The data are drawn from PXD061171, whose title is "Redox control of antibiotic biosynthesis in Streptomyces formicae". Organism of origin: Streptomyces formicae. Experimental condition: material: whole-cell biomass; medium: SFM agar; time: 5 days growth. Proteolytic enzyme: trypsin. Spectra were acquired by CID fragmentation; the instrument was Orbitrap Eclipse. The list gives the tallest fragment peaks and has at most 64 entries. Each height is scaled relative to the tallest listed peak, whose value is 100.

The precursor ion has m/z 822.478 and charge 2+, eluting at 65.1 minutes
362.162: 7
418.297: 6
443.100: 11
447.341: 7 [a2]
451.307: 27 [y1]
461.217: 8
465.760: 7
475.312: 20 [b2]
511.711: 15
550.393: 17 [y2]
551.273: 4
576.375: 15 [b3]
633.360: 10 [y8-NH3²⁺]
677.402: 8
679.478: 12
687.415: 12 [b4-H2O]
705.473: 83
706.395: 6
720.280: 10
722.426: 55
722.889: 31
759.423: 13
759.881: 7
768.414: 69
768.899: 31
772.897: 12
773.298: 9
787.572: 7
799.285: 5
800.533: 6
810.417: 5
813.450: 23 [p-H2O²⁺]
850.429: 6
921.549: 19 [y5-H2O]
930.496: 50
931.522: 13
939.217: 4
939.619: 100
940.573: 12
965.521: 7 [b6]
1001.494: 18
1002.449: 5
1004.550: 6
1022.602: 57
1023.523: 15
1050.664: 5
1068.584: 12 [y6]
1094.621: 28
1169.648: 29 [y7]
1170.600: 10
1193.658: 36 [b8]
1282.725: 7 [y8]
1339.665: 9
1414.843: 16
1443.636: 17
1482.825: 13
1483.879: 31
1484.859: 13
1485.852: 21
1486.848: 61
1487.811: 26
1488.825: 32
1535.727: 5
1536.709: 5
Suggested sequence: [TMTpro]-GITEPYEVK[TMTpro]
Chance of being right: 99%
Not ruled out: none close
Molecular formula: C63[13C]14H124N12[15N]4O22 | Matched intensity: 19% | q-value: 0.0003 | Measured neutral mass: 1642.941 Da